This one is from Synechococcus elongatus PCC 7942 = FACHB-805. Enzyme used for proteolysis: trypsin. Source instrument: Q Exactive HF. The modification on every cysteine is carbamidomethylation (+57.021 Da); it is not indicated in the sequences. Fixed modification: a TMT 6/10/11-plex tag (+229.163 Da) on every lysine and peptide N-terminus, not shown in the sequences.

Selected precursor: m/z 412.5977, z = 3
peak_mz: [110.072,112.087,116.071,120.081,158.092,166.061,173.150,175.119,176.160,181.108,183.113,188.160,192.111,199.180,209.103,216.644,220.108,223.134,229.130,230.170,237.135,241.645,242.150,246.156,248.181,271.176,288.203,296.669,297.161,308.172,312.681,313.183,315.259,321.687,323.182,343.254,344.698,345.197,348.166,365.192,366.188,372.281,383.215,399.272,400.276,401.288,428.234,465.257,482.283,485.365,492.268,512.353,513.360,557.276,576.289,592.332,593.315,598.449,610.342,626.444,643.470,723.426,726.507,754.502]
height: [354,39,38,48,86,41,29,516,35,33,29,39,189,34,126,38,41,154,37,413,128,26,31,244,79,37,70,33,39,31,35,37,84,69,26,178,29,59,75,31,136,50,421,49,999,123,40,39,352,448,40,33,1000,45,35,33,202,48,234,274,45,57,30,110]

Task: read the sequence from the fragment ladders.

Taking the precursor at m/z 412.5977 with its charge of 3+, we get a neutral mass of 1234.771 Da.

Take water plus a proton (19.018) as the start and read the y series from the C-terminus:
y1 175.119: +156.101 = R
y2 246.156: +71.037 = A
y3 383.215: +137.059 = H
y4 482.283: +99.068 = V
y5 610.342: +128.059 = Q
y6 723.426: +113.084 = L/I
Subtracting the last y ion from MH+: 512.35 = residues left unassigned

With a proton (1.007) as the starting point, the b ladder from the N-terminus reads:
b1 343.254: +342.247 = L/I with the terminal +229.16
b2 400.276: +57.022 = G
b3 513.360: +113.084 = L/I
b4 626.444: +113.084 = L/I
b5 754.502: +128.058 = Q

The peptide LGILQVHAR is the match, with a theoretical mass of 1234.771 Da. The masses do not tell L from I, so that choice is not read from the ladders.

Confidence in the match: 99%
Peak annotations: 110.07 [Imm-H], 112.09 [Imm-R-NH3], 158.09 [y1-NH3+], 175.12 [y1+], 181.11 [internal-HA-CO], 192.11 [y3++], 209.10 [internal-HA], 229.13 [y2-NH3+], 230.17 [whole tag], 237.14 [internal-VH], 241.65 [y4++], 242.15 [internal-LQ], 246.16 [y2+], 297.16 [y5-NH3++], 308.17 [internal-VHA], 315.26 [a1+], 343.25 [b1+], 365.19 [internal-QVH], 366.19 [y3-NH3+], 372.28 [a2+], 383.22 [y3+], 400.28 [b2+], 465.26 [y4-NH3+], 482.28 [y4+], 485.37 [a3+], 513.36 [b3+], 593.32 [y5-NH3+], 598.45 [a4+], 610.34 [y5+], 626.44 [b4+], 723.43 [y6+], 726.51 [a5+], 754.50 [b5+]